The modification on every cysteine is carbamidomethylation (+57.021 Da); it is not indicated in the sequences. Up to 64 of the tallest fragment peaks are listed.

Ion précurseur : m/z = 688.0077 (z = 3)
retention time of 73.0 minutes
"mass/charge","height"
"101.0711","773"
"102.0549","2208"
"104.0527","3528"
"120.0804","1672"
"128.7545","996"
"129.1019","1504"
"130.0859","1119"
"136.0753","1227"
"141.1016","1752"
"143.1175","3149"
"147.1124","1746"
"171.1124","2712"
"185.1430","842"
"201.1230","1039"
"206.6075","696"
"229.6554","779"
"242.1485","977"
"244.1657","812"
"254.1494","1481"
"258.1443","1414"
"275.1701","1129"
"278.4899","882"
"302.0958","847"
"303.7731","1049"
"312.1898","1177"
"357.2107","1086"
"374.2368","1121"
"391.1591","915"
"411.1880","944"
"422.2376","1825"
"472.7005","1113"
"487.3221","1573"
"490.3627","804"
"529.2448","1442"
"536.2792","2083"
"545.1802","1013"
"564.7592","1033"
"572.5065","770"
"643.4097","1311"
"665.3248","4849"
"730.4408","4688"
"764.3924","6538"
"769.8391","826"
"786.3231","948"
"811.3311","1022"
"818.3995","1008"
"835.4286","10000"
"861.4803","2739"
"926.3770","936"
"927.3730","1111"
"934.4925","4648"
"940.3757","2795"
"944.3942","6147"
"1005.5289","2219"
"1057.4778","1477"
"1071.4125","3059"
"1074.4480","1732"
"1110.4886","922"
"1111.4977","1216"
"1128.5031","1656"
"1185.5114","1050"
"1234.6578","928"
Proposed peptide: ASLQNEGDELAVAVENFQK
Assignment confidence: 99%
Runners-up: -
Mods: none
Chemical formula: C88H140N24O33
Error: -0.1 ppm
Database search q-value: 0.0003
Source protein: Myosin heavy chain, striated muscle-like isoform X1 (LOC116299520, A0A6P8IE54)
Measured neutral mass: 2061.001 Da
Peaks accounted for: 147.1124 is y1, 275.1701 is y2, 422.2376 is y3, 536.2792 is y4, 665.3248 is y5, 764.3924 is y6, 835.4286 is y7, 934.4925 is y8, 1005.5289 is y9, 944.3942 is b9, 1057.4778 is b10, 1128.5031 is b11, 129.1019 is y1-H2O, 130.0859 is y1-NH3, 258.1443 is y2-NH3, 818.3995 is y7-NH3, 254.1494 is b3-H2O, 926.3770 is b9-H2O, 927.3730 is b9-NH3, 1110.4886 is b11-H2O, 1111.4977 is b11-NH3, 244.1657 is a3, 143.1175 is AV-CO internal, 171.1124 is AV internal, 201.1230 is SL internal, 242.1485 is LQ internal, 302.0958 is EGD internal, 391.1591 is ENF internal, 101.0711 is imm. Q, 102.0549 is imm. E, 120.0804 is imm. F

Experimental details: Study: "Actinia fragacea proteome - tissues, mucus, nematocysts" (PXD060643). The specimen is from Actinia fragacea. Conditions of this sample: material: nematocysts; extract: SDT buffer protein extract, trypsin digest. Proteolytic enzyme: trypsin. These spectra were measured on Q Exactive HF.